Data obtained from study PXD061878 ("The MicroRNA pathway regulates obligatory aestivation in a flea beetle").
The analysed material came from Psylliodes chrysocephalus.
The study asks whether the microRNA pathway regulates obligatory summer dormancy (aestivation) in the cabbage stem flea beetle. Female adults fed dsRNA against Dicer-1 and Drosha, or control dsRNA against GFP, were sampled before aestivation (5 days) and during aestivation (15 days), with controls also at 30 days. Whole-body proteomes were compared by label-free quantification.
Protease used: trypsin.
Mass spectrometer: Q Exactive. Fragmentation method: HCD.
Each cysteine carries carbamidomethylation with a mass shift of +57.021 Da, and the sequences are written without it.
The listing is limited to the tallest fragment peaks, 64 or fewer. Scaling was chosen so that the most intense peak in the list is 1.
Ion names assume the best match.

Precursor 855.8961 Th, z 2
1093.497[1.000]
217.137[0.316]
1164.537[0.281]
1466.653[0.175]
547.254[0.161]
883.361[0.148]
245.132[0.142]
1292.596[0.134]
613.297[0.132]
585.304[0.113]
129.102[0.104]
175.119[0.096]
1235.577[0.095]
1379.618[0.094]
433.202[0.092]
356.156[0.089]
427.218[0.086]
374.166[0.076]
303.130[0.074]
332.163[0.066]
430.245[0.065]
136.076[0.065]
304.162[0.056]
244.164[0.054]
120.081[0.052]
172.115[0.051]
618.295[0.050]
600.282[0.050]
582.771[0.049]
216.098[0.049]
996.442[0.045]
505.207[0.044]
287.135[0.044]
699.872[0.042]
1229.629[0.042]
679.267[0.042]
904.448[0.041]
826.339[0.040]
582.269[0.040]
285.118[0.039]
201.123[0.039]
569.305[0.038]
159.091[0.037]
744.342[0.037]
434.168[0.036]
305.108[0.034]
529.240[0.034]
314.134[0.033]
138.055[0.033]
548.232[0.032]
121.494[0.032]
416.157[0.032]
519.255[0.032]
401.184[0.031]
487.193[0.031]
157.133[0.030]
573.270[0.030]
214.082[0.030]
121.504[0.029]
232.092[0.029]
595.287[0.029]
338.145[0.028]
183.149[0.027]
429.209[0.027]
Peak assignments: 1093.497 -> y(9) | 217.137 -> a(2) | 1164.537 -> y(10) | 1466.653 -> y(14) | 547.254 -> b(6) | 883.361 -> y(7) | 245.132 -> b(2) | 1292.596 -> y(12) | 175.119 -> y(1) | 1235.577 -> y(11) | 1379.618 -> y(13) | 433.202 -> y(3) | 303.130 -> internal SSGA | 332.163 -> b(3) | 304.162 -> y(2) | 120.081 -> immonium F | 618.295 -> b(7) | 600.282 -> b(7)-H2O | 582.771 -> y(10)++ | 216.098 -> internal SGA | 996.442 -> y(8) | 287.135 -> y(2)-NH3 | 679.267 -> y(5) | 826.339 -> y(6) | 201.123 -> internal LS | 529.240 -> b(6)-H2O | 548.232 -> y(4) | 401.184 -> b(4)-H2O | 214.082 -> internal SSG-H2O | 232.092 -> internal SSG
Shortlist:
1. MLSSGAAPLGFMDEER: secure, 99%
Mods: none
Molecular formula: C72H115N19O25S2
Theoretical neutral mass: 1709.7753 Da
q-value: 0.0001
Taxon: Psylliodes chrysocephalus
Precursor neutral mass: 1709.778 Da